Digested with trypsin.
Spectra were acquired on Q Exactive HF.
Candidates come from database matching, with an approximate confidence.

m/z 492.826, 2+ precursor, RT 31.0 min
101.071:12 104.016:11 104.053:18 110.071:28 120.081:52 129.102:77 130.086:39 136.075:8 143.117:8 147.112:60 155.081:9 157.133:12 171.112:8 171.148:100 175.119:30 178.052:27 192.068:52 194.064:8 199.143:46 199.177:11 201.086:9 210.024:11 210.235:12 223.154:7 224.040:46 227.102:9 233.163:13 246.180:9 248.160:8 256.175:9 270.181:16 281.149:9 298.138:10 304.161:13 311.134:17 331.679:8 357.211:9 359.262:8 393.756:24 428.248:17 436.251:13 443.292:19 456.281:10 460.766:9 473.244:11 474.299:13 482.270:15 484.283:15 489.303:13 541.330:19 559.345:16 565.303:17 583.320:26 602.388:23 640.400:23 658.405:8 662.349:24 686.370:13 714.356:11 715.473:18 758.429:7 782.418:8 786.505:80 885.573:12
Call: VVALKDIVK
Conf.: 99%
Modifications: none
Intensity explained: 43%
Bonds covered: 7 of 8
Neutral mass: 983.637 Da
Specificity: one end was not made by the enzyme
Labelled peaks:
mz,ion
129.102,y1-18
130.086,y1-17
147.112,y1
171.148,a2
199.143,b2
246.180,y2
270.181,b3
357.211,int LKD
359.262,y3
393.756,y7^2
428.248,int ALKD
443.292,y8^2
456.281,y4-18
602.388,y5
715.473,y6
786.505,y7
885.573,y8